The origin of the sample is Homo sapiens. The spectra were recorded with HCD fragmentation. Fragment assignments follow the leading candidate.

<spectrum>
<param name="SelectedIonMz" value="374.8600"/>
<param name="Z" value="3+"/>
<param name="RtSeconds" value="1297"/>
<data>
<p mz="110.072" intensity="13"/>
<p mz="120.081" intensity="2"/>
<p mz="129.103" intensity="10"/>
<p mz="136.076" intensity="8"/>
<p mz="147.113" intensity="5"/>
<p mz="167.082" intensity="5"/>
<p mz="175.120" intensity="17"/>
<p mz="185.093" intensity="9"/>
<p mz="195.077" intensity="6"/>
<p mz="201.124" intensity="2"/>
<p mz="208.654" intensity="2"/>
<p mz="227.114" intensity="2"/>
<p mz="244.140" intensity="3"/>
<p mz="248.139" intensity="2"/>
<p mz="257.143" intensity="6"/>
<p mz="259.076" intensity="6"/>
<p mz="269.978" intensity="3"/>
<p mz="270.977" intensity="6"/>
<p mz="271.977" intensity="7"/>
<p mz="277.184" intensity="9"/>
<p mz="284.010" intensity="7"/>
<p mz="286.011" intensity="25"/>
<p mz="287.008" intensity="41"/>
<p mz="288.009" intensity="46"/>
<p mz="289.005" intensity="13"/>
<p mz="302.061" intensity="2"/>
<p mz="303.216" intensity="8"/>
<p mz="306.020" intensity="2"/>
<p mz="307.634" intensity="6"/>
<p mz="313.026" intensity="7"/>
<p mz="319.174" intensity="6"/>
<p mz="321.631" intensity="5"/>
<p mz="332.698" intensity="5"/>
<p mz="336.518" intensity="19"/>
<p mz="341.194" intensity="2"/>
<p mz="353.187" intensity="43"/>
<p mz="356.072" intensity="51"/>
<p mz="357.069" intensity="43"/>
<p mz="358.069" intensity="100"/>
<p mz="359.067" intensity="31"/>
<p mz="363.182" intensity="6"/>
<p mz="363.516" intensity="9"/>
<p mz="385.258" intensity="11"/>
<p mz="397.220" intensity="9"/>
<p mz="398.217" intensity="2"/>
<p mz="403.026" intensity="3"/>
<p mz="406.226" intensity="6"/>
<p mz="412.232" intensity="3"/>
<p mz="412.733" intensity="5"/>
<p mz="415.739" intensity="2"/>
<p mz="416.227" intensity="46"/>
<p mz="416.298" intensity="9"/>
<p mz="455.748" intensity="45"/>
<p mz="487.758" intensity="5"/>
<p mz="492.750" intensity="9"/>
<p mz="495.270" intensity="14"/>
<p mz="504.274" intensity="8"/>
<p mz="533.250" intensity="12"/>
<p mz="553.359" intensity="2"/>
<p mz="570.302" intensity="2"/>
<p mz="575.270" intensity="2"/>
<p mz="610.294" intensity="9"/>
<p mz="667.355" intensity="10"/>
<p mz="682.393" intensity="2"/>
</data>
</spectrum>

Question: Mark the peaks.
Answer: 175.120 is y1 +R; 319.174 is y3 +SG; 416.227 is y4 +P; 257.143 is y5++ +P; 570.302 is y6 +G; 667.355 is y7 +P; 412.232 is y8++ +R; 455.748 is y9++ +S; 504.274 is y10++ +P; 336.518 is y10+++; 610.294 is b6; 398.217 is y4-H2O; 495.270 is y5-H2O; 248.139 is y5-H2O++; 195.077 is b2-H2O; 185.093 is a2; 341.194 is internal PSR

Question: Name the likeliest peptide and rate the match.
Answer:
  DPSRPGPPSGR (90%)